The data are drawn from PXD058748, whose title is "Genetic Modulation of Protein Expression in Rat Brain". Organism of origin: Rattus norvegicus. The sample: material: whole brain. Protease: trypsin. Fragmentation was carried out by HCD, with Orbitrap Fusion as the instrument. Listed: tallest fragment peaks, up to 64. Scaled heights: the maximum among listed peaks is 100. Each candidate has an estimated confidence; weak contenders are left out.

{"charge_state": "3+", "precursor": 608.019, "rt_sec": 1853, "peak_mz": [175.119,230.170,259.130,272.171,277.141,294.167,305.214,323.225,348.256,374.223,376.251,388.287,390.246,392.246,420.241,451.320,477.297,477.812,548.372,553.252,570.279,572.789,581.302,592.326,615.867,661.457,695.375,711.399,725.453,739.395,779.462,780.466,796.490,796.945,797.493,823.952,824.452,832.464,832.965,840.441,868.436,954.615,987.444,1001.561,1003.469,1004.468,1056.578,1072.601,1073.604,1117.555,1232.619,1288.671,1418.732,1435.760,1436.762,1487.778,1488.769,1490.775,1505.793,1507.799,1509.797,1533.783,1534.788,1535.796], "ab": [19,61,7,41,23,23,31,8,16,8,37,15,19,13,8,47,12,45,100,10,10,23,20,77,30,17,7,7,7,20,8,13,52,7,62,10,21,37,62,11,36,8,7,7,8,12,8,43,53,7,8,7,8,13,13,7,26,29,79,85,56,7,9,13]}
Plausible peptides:
1) [TMTpro]-ATDFEHRIPK[TMTpro], 0.99
Elemental formula: C70[13C]14H134N18[15N]4O22
Calculated mass: 1821.0394 Da
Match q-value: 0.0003
Measured neutral mass: 1821.035 Da
Peak assignments:
- tag ion, 305.214
- a1, 348.256
- b1, 376.251
- y1, 451.320
- b2, 477.297
- y5^2, 477.812
- y2, 548.372
- FEHR internal, 570.279
- b7-NH3^2, 572.789
- b7^2, 581.302
- b3, 592.326
- y7^2, 615.867
- y3, 661.457
- a4, 711.399
- b4, 739.395
- a5, 840.441
- b5, 868.436
- y5, 954.615